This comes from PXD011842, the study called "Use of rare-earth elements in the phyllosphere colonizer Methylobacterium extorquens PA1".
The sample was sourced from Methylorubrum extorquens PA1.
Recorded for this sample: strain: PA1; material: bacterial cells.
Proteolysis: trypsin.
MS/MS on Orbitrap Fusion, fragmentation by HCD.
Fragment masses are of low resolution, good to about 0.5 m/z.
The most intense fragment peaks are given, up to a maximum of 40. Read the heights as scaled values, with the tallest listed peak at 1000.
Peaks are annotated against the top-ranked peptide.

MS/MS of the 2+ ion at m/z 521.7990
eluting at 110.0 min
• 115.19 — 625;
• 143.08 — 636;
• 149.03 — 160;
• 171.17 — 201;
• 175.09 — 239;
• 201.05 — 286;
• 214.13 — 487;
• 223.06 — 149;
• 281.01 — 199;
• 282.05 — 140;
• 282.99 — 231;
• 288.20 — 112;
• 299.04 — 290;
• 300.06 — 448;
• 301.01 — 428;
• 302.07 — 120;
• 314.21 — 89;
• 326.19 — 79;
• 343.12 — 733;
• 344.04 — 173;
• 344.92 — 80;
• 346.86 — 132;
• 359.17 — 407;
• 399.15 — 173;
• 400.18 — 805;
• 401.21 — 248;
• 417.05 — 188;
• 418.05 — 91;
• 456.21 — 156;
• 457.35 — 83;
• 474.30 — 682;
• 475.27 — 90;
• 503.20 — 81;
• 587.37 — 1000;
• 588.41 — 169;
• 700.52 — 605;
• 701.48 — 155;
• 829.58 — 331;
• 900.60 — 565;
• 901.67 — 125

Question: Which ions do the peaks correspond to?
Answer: a1 115.19, b1 143.08, y1 175.09, b2 214.13, y2 288.20, b3-NH3 326.19, b3 343.12, y3 359.17, b4 456.21, y4 474.30, y4 13C 475.27, y5 587.37, y5 13C 588.41, y6 700.52, y6 13C 701.48, y7 829.58, y8 900.60, y8 13C 901.67

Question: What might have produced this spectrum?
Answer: (carb)-VAELLDALR
Confidence: 0.90
Next best: nothing close

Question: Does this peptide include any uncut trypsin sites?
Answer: None.